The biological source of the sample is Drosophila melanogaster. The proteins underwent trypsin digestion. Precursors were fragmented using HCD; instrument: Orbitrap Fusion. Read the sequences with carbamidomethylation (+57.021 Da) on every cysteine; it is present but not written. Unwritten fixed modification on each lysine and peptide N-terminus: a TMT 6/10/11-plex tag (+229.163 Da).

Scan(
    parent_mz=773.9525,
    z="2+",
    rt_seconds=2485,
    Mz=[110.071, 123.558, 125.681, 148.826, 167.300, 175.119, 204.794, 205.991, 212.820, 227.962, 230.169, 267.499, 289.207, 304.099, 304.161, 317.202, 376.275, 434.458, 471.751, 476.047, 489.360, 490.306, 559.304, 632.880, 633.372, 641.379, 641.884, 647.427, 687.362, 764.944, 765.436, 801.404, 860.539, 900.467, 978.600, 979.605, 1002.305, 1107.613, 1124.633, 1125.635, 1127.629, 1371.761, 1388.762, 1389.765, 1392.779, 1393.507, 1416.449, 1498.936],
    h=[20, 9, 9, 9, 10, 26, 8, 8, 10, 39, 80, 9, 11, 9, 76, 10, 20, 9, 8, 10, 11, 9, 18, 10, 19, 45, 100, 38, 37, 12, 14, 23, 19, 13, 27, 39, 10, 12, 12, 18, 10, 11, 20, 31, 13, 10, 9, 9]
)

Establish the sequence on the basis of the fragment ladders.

With m/z 773.9525 and charge 2+, the precursor has a neutral mass of 1545.890 Da.

Reading from the C-terminal end, the y series starts at water plus a proton (19.018):
y1 376.275: +357.257 = K(+229.16)
y2 489.360: +113.085 = L/I
y4 647.427: +158.067 = a gap, perhaps A + S, or G + T
y6 860.539: +213.112 = a gap, perhaps G + R, or N + V
Difference between MH+ and the last y ion: 686.36 = an unresolved gap

From a start of one proton (1.007), the b ions read from the N-terminal end:
b1 317.202: +316.195 = S with the terminal +229.16
b3 559.304: +242.102 = a gap, perhaps N + Q
b4 687.362: +128.058 = Q
b5 801.404: +114.042 = N
b6 900.467: +99.063 = V

So far the sequence reads S[242.102 Da]QNV[158.067 Da]LK, with masses in place of the unread parts. Read L as L or I.

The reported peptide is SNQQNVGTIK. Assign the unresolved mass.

NQ accounts for the 242.102 gap (calc. 242.102).
GT accounts for the 158.067 gap (calc. 158.069).
Peptide mass: 1545.888 Da (calculated).

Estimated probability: 99%
Ions assigned: whole tag = 230.169, y4 = 647.427, b4 = 687.362, b5 = 801.404, y1 = 376.275, y6 = 860.539, b3 = 559.304, parent-NH3 2+ = 765.436, b6 = 900.467, parent-H2O 2+ = 764.944, a1 = 289.207, y2 = 489.360, b1 = 317.202